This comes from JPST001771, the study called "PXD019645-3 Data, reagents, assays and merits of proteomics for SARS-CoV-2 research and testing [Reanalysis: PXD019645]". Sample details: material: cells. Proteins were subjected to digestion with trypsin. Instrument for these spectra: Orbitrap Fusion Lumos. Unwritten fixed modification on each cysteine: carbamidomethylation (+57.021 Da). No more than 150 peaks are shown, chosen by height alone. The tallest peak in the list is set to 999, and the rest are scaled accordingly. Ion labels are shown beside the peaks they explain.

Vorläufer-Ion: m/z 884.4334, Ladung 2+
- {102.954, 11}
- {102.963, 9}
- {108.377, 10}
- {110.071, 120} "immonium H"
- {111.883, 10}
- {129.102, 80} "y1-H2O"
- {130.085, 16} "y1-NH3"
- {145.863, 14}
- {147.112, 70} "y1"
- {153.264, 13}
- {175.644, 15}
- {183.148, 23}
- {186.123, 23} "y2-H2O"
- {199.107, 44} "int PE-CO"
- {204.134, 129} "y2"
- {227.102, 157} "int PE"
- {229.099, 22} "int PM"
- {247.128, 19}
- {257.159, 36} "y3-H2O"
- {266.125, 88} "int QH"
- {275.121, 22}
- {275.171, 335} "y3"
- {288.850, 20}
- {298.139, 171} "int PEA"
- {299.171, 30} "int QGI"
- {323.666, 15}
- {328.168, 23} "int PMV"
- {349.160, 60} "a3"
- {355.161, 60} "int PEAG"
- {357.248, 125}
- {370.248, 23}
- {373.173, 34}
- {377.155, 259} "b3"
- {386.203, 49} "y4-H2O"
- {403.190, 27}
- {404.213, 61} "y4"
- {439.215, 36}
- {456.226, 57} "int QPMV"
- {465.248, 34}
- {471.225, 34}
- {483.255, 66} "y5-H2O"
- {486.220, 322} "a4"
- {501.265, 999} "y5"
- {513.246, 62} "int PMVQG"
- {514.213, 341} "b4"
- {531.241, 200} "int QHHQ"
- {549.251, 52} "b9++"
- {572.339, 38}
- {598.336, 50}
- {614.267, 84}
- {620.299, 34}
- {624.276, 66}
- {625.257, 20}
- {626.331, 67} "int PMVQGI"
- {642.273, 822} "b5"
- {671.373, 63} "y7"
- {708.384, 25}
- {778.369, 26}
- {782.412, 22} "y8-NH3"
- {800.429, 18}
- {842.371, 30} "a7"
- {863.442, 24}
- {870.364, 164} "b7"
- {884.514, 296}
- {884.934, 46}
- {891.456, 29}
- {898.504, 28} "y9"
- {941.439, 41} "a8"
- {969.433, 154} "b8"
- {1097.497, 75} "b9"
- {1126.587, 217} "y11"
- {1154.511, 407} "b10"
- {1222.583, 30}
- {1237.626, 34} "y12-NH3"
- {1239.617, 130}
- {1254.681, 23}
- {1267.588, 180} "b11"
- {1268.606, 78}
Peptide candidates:
1. [Gln->pyro-Glu]-QQHHQPMVQGIPEAGK (99%)
Elemental formula: C76H118N24O23S
Mass error: +0.0 ppm
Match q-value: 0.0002
Measured neutral mass: 1766.852 Da